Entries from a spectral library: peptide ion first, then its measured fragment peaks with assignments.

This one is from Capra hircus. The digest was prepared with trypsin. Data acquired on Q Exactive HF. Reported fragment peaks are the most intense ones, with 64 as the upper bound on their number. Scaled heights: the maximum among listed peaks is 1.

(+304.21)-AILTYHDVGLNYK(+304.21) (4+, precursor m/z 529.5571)
101.071 ... 0.053,
110.071 ... 0.703 [imm. H],
110.081 ... 0.035,
130.086 ... 0.040,
136.063 ... 0.048,
136.076 ... 1.000 [imm. Y],
141.093 ... 0.069,
141.104 ... 0.039,
145.100 ... 0.102,
147.109 ... 0.116,
149.117 ... 0.081,
153.108 ... 0.237,
157.098 ... 0.045 [VG internal],
163.111 ... 0.055,
201.182 ... 0.212,
203.183 ... 0.158,
205.190 ... 0.101,
219.193 ... 0.162,
221.136 ... 0.038,
221.194 ... 0.092,
221.637 ... 0.115,
223.202 ... 0.085,
227.432 ... 0.048,
253.094 ... 0.190 [HD internal],
273.134 ... 0.036,
278.158 ... 0.105,
278.659 ... 0.315,
279.152 ... 0.071,
304.223 ... 0.036,
305.210 ... 0.113 [cleaved tag],
321.204 ... 0.058,
323.219 ... 0.039,
328.685 ... 0.045,
335.201 ... 0.125,
343.223 ... 0.040,
348.252 ... 0.038 [a1],
376.245 ... 0.422 [b1],
377.254 ... 0.035,
409.182 ... 0.044 [HDVG internal],
414.272 ... 0.049,
416.158 ... 0.060 [YHD internal],
442.268 ... 0.096,
448.229 ... 0.048,
451.315 ... 0.409 [y1],
461.299 ... 0.045,
488.305 ... 0.043,
489.328 ... 0.218 [b2],
502.297 ... 0.088 [b6++],
517.205 ... 0.050 [TYHD internal],
523.818 ... 0.063,
556.309 ... 0.072,
559.809 ... 0.644 [b7++],
595.343 ... 0.064,
602.413 ... 0.105 [b3],
609.345 ... 0.057 [b8++],
614.382 ... 0.090 [y2],
630.287 ... 0.047,
637.857 ... 0.120 [b9++],
638.358 ... 0.128 [b9++ isotope],
685.449 ... 0.112 [b4-H2O],
703.456 ... 0.117 [b4],
848.510 ... 0.079 [b5-H2O],
866.529 ... 0.143 [b5],
867.520 ... 0.050
Confidence: 0.99

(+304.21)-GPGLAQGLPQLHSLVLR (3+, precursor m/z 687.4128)
101.072 ... 0.204 [imm. Q],
110.071 ... 0.758 [imm. H],
127.088 ... 0.187,
136.076 ... 0.354,
141.093 ... 0.333,
145.100 ... 0.192,
147.109 ... 0.428,
157.097 ... 0.204,
159.090 ... 0.237,
159.105 ... 0.242,
165.504 ... 0.197,
166.012 ... 0.181,
175.119 ... 0.614 [y1],
201.124 ... 0.211 [SL internal],
201.182 ... 0.449,
203.184 ... 0.457,
205.190 ... 0.321,
219.192 ... 0.305,
220.109 ... 0.408,
221.194 ... 0.313,
226.118 ... 0.366 [PQ internal],
227.431 ... 0.631,
235.155 ... 0.382,
263.150 ... 0.332,
288.203 ... 0.206 [y2],
305.210 ... 0.320 [cleaved tag],
330.260 ... 0.167,
339.201 ... 0.182 [LPQ internal],
362.231 ... 0.485 [b1],
418.292 ... 0.303,
443.263 ... 0.342,
451.314 ... 0.292,
516.305 ... 0.585 [b3],
553.308 ... 0.162,
587.390 ... 0.389 [y5],
601.394 ... 0.348 [a4],
629.385 ... 0.611 [b4],
652.278 ... 0.165,
700.427 ... 0.384 [b5],
724.444 ... 0.540 [y6],
837.527 ... 0.418 [y7],
885.505 ... 0.670 [b7],
965.590 ... 0.180 [y8],
998.586 ... 0.217 [b8],
1062.642 ... 1.000 [y9],
1593.465 ... 0.187
Confidence: 0.99

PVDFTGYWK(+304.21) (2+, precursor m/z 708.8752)
110.071 ... 0.020,
126.092 ... 0.014,
129.102 ... 0.027,
130.086 ... 0.016,
136.076 ... 0.080 [imm. Y],
139.087 ... 0.065,
141.092 ... 0.038,
143.108 ... 0.014,
145.101 ... 0.025,
147.110 ... 0.070,
149.116 ... 0.071,
155.082 ... 0.018,
157.098 ... 0.028,
159.091 ... 0.116 [imm. W],
159.104 ... 0.014,
163.111 ... 0.017,
169.134 ... 1.000 [a2],
170.060 ... 0.017,
188.108 ... 0.017,
197.129 ... 0.246 [b2],
201.183 ... 0.101,
203.184 ... 0.109,
205.190 ... 0.131,
213.115 ... 0.013,
215.100 ... 0.028 [VD internal],
219.193 ... 0.072,
221.129 ... 0.016 [FT-CO internal],
221.194 ... 0.073,
223.201 ... 0.094,
227.424 ... 0.047,
231.114 ... 0.015,
233.132 ... 0.016,
235.108 ... 0.084,
240.172 ... 0.035,
249.123 ... 0.023 [FT internal],
263.103 ... 0.055,
288.136 ... 0.037,
294.145 ... 0.014 [b3-H2O],
305.207 ... 0.042,
306.146 ... 0.017,
312.156 ... 0.675 [b3],
318.145 ... 0.014,
322.143 ... 0.023,
346.138 ... 0.045 [DFT-H2O internal],
364.148 ... 0.027 [DFT internal],
369.175 ... 0.015,
403.160 ... 0.051,
413.206 ... 0.014,
415.194 ... 0.022,
421.173 ... 0.020,
430.199 ... 0.013,
431.231 ... 0.085,
441.213 ... 0.017 [b4-H2O],
451.313 ... 0.280 [y1],
459.225 ... 0.037 [b4],
542.256 ... 0.014 [b5-H2O],
556.238 ... 0.014,
617.286 ... 0.018 [b6],
637.393 ... 0.185 [y2],
800.453 ... 0.046 [y3],
857.478 ... 0.093 [y4],
958.523 ... 0.057 [y5],
1105.588 ... 0.018 [y6],
1220.616 ... 0.027 [y7]
Confidence: 0.99

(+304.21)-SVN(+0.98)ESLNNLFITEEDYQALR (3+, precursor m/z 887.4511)
101.071 ... 0.093 [imm. Q],
102.055 ... 0.083 [imm. E],
110.071 ... 0.105,
136.076 ... 0.134 [imm. Y],
141.103 ... 0.082,
145.101 ... 0.098,
147.108 ... 0.098,
158.092 ... 0.145 [y1-NH3],
163.096 ... 0.080,
173.129 ... 0.097,
175.119 ... 0.540 [y1],
200.139 ... 0.103 [LN-CO internal],
201.182 ... 0.136,
203.103 ... 0.137 [TE-CO internal],
203.185 ... 0.082,
212.067 ... 0.150,
219.193 ... 0.125,
221.195 ... 0.087,
227.433 ... 0.240,
228.134 ... 0.134 [LN internal],
229.094 ... 0.177 [NN internal],
231.098 ... 0.197 [TE internal],
233.166 ... 0.134,
245.076 ... 0.123 [N(+0.98)E internal],
288.205 ... 0.099 [y2],
305.208 ... 0.159,
342.176 ... 0.086 [LNN internal],
359.240 ... 0.200 [y3],
363.166 ... 0.085 [YQA internal],
374.230 ... 0.223,
392.240 ... 0.396 [b1],
463.317 ... 0.079 [a2],
473.299 ... 0.109 [b2-H2O],
487.302 ... 0.146 [y4],
491.312 ... 0.521 [b2],
524.783 ... 0.191,
535.291 ... 0.078,
573.778 ... 0.172,
582.294 ... 0.467,
606.333 ... 0.500 [b3],
638.834 ... 0.324,
639.349 ... 0.078,
650.362 ... 0.728 [y5],
735.375 ... 0.455 [b4],
765.387 ... 0.312 [y6],
766.409 ... 0.082,
804.402 ... 0.298 [b5-H2O],
816.480 ... 0.150,
822.414 ... 0.526 [b5],
859.529 ... 0.085,
876.426 ... 0.088 [y7-H2O],
894.430 ... 0.429 [y7],
907.498 ... 0.085 [a6],
917.499 ... 0.106 [b6-H2O],
935.498 ... 0.378 [b6],
1023.465 ... 0.374 [y8],
1049.539 ... 0.375 [b7],
1124.518 ... 1.000 [y9],
1125.535 ... 0.164,
1146.555 ... 0.089 [b8-NH3],
1163.580 ... 0.631 [b8],
1237.606 ... 0.563 [y10],
1276.662 ... 0.149 [b9],
1384.658 ... 0.381 [y11]
Confidence: 0.99